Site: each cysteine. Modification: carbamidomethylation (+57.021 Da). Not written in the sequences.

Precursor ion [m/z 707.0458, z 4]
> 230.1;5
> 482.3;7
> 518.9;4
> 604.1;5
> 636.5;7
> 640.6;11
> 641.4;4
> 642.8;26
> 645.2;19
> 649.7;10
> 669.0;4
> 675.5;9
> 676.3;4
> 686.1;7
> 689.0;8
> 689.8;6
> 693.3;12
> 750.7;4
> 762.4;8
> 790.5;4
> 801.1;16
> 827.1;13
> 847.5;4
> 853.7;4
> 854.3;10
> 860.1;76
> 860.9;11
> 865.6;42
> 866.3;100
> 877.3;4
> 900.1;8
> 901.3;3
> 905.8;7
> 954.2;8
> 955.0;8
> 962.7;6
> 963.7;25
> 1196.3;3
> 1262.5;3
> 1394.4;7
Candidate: NDPETEDVN[Deamidated]GTEENEN[Deamidated]GDTDVHHKK (0.80) or NDPETEDVN[Deamidated]GTEEN[Deamidated]ENGDTDVHHKK (0.15)
Same sequence; the site is what is uncertain.
From protein: Uncharacterized protein (NPIL_72651, A0A8X6IZR8); Position in protein: 440-464; Species: Nephila pilipes; Precursor neutral mass: 2824.154 Da
Assigned peaks for the leading candidate: b2 230.1, y9^2+ 518.9, y11^2+ 640.6, b12-H2O^2+ or y17^3+ 642.8, b6-NH3 669.0, y18^3+ 675.5, b6 686.1, y13^2+ 762.4, y21^3+ 790.5, b7 801.1, y14^2+ 827.1, y23-H2O^3+ 860.1, y23^3+ 866.3, y15^2+ 877.3, b8 900.1, b8 isotope 901.3, y16^2+ 905.8, y17-H2O^2+ 954.2, y17^2+ 963.7, y11-H2O 1262.5, y12 1394.4

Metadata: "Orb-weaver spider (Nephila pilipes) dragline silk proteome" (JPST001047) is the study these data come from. Biological source: Nephila pilipes. Proteomic characterisation of dragline silk from the orb-weaver spider Nephila pilipes. Three silk samples were each analysed in three repeated injections; there are no experimental groups. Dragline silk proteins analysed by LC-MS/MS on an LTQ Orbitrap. Sample details: material: dragline silk. Enzymatic digestion was performed using trypsin. Mass spectrometer used: LTQ Orbitrap. Fragments were measured at unit resolution, so match them within 0.5 m/z.